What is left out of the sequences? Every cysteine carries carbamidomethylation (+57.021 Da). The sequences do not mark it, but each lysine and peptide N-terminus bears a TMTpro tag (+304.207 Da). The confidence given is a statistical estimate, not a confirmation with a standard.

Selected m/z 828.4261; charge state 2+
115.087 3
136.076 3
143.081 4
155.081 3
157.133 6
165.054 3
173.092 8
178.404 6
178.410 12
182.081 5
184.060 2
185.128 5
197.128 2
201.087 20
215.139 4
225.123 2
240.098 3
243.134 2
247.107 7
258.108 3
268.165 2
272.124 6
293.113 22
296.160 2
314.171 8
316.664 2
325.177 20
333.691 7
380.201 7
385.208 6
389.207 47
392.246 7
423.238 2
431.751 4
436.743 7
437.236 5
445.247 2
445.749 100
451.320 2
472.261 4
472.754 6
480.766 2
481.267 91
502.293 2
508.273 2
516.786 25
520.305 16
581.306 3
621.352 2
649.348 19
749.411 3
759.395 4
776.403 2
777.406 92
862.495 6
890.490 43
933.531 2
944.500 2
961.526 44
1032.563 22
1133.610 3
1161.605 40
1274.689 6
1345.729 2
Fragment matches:
m/z 115.087: internal-AA-CO
m/z 136.076: Y immonium
m/z 143.081: internal-AA
m/z 157.133: internal-LA-CO
m/z 173.092: internal-AE-CO
m/z 182.081: y1
m/z 185.128: internal-LA
m/z 201.087: internal-AE
m/z 215.139: internal-EL-CO
m/z 225.123: internal-EL-H2O
m/z 240.098: internal-QE-H2O
m/z 243.134: internal-EL
m/z 258.108: internal-QE
m/z 272.124: internal-AAE
m/z 293.113: y2-H2O
m/z 296.160: internal-AEL-H2O
m/z 314.171: internal-AEL
m/z 385.208: internal-LAAE
m/z 392.246: b1
m/z 502.293: b2-H2O
m/z 520.305: b2
m/z 621.352: a3
m/z 649.348: b3
m/z 749.411: a4
m/z 759.395: b4-H2O
m/z 777.406: b4
m/z 862.495: a5
m/z 890.490: b5
m/z 933.531: a6
m/z 944.500: b6-NH3
m/z 961.526: b6
m/z 1032.563: b7
m/z 1133.610: a8
m/z 1161.605: b8
m/z 1274.689: b9
m/z 1345.729: b10
First choice: SQEQLAAELAEY [confident, 99%]
Molecular formula: C66[13C]7H115N15[15N]2O26 | Calculated monoisotopic mass: 1654.8375 Da | Precursor error: +0.1 ppm | Intensity explained: 53% | Backbone bonds with an ion: 11 of 11 | Source protein: Ezrin (EZR, P15311) | Organism: Homo sapiens | Precursor neutral mass: 1654.838 Da | Cleavage: one end was not made by the enzyme | Residues the ladder does not order: none

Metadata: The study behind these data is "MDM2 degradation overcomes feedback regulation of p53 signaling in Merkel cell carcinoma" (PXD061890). Sample origin: Homo sapiens. The digest was prepared with trypsin. Instrument and fragmentation method: Orbitrap Fusion Lumos, HCD.